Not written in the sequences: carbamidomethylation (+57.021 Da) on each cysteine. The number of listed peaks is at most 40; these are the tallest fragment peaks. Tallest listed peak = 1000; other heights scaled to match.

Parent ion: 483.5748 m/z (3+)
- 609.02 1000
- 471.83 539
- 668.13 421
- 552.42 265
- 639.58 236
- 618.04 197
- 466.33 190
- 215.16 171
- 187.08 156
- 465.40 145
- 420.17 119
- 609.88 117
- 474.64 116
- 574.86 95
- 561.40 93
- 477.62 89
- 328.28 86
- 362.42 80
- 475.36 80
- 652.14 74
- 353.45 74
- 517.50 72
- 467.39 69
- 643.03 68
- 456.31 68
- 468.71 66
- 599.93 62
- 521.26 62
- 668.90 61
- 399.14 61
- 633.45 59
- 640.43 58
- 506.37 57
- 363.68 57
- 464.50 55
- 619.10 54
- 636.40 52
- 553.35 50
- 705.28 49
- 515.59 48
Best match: TILPWDSDTICK (almost certain, 99%)
Mods: only the fixed ones | Molecular formula: C64H101N15O21S | Share of listed intensity explained: 44% | Bond coverage: 6 of 11 | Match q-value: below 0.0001 | Stretches of unproven order: T1-I2, P4-D6, I10-K12
Peaks accounted for: {"a(2)": 187.08, "b(2)": 215.16, "b(3)": 328.28, "y(6)++": 362.42, "b(6)++": 363.68, "y(3)": 420.17, "p-H2O+++": 477.62, "y(4)": 521.26, "y(9)-H2O++": 552.42, "y(9)++": 561.40, "y(10)-H2O++": 609.02, "y(10)++": 618.04, "y(5)": 636.40}

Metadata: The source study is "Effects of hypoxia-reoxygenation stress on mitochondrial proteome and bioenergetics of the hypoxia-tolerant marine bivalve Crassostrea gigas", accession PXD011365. The sample material stems from Magallana gigas. Sample details: material: gill mitochondria; extract: phosphoprotein-enriched mitochondrial proteins. The sample was digested using trypsin. The fragmentation method was CID. Low-resolution MS/MS; allow 0.5 m/z on fragment masses.